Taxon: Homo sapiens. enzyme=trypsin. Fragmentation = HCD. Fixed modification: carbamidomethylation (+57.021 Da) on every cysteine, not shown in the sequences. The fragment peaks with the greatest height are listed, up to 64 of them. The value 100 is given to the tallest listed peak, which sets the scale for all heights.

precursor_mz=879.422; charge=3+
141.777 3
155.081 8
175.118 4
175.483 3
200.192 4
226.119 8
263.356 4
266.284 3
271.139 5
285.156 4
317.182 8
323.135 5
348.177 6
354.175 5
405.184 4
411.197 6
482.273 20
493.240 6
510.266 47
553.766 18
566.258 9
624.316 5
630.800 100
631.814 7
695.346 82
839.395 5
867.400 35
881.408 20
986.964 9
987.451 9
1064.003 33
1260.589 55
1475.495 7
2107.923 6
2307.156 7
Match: PGAQGVPGPPGFQGEPGPQGEPGPPGDR - 0.90
Chemical formula: C115H170N34O38; Monoisotopic mass: 2635.2415 Da; Explained intensity: 80%; Protein match: Collagen alpha-2(VIII) chain (COL8A2, P25067); Protein positions: 175-202; Species: Homo sapiens
Labelled peaks: 175.118: y1, 271.139: y5^2+, 695.346: y7, 348.177: y7^2+, 881.408: y9, 553.766: y11^2+, 1260.589: y13, 630.800: y13^2+, 986.964: y20^2+, 1064.003: y22^2+, 155.081: b2, 226.119: b3, 354.175: b4, 411.197: b5, 510.266: b6, 493.240: b6-NH3, 482.273: a6, 285.156: int. QGV, 566.258: int. PGPQGE